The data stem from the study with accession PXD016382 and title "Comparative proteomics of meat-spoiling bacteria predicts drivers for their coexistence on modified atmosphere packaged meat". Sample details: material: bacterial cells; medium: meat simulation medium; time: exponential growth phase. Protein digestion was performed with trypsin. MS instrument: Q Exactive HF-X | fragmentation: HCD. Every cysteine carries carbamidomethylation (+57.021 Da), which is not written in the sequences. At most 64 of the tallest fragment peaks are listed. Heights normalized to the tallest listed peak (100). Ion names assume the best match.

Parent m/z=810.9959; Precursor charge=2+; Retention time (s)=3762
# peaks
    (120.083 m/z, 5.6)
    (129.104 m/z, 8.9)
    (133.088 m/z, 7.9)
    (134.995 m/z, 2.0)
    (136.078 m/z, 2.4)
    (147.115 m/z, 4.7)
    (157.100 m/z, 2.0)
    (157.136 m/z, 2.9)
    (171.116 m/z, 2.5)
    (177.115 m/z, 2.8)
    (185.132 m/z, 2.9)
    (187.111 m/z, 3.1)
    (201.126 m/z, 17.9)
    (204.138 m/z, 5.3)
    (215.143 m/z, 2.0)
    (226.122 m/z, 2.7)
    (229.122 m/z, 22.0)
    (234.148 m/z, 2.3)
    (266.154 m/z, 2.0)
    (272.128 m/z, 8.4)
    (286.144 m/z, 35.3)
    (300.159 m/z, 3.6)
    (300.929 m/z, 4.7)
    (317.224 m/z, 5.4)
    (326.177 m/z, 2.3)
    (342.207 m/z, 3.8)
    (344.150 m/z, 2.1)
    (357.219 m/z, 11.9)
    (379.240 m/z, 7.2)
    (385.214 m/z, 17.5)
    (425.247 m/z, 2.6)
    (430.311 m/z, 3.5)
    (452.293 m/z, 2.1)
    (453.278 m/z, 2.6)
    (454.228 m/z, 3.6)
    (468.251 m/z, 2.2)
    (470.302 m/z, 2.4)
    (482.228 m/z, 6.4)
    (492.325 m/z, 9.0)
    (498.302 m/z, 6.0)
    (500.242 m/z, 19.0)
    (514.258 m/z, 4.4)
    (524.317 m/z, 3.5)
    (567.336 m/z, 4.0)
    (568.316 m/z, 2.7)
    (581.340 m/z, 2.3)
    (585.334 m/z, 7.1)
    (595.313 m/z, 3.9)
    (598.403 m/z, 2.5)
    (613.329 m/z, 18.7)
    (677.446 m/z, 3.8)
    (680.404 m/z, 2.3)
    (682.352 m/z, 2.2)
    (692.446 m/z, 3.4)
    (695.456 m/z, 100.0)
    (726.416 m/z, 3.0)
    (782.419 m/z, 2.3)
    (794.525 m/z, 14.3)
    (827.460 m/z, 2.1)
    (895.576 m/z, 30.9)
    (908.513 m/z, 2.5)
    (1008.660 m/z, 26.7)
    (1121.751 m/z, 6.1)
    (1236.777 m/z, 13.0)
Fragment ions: 147.12: y1 +K, 204.14: y2 +G, 317.22: y3 +I, 430.31: y4 +I, 598.40: y6 +PA, 695.46: y7 +P, 794.53: y8 +V, 895.58: y9 +T, 1008.66: y10 +I, 1121.75: y11 +I, 1236.78: y12 +D, 229.12: b2 +DI, 286.14: b3 +G, 385.21: b4 +V, 500.24: b5 +D, 613.33: b6 +I, 726.42: b7 +I, 827.46: b8 +T, 129.10: y1-H2O, 187.11: y2-NH3, 482.23: b5-H2O, 595.31: b6-H2O, 908.51: b9-H2O, 201.13: a2, 357.22: a4, 585.33: a6, 157.10: internal GV, 157.14: internal AI-CO, 171.12: internal IG, 185.13: internal AI, 215.14: internal IT, 266.15: internal PPA, 272.13: internal GVD, 342.21: internal DII, 379.24: internal PPAI, 452.29: internal PAIIG, 492.33: internal PPAII
Best candidate: DIGVDIITVPPAIIGK
Posterior probability: 0.99
Mods: none
Molecular formula: C75H129N17O22
Error: +16.9 ppm
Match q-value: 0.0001
Neutral mass: 1619.977 Da